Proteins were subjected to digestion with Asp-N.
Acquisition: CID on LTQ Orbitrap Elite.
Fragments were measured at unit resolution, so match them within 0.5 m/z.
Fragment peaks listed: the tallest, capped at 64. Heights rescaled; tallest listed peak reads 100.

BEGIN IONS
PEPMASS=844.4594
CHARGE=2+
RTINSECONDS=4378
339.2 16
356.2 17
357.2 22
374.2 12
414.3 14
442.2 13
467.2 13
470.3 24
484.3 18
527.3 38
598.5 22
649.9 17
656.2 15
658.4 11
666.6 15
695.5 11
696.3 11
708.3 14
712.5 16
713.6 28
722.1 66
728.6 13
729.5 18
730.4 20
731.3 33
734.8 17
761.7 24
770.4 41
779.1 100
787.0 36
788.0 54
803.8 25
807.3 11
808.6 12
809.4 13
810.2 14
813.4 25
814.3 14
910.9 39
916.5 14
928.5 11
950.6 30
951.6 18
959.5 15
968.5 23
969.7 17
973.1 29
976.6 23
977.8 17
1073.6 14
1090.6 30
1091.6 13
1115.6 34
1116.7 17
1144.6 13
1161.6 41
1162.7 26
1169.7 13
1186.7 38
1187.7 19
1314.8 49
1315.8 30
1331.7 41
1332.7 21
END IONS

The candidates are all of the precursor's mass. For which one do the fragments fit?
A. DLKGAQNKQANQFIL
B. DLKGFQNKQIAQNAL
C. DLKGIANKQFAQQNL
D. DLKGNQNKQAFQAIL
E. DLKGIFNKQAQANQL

C - DLKGIANKQFAQQNL. How many b and y ions does each candidate match? 9 for A, 8 for B, 19 for C, 10 for D and 14 for E.

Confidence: 0.99
Fragment annotation:
339.2: b3-H2O
356.2: y3-H2O
357.2: b3
374.2: y3
414.3: b4
484.3: y4-H2O
527.3: b5
598.5: b6
666.6: y12++
695.5: b7-NH3
712.5: b7
722.1: b13++
730.4: y13++
779.1: b14++
787.0: y14++
950.6: b9-H2O
951.6: b9-H2O isotope
959.5: y8-NH3
968.5: b9
969.7: b9 isotope
976.6: y8
1073.6: y9-NH3
1090.6: y9
1091.6: y9 isotope
1115.6: b10
1116.7: b10 isotope
1144.6: y10-NH3
1161.6: y10
1162.7: y10 isotope
1169.7: b11-NH3
1186.7: b11
1187.7: b11 isotope
1314.8: b12
1315.8: b12 isotope
1331.7: y12
1332.7: y12 isotope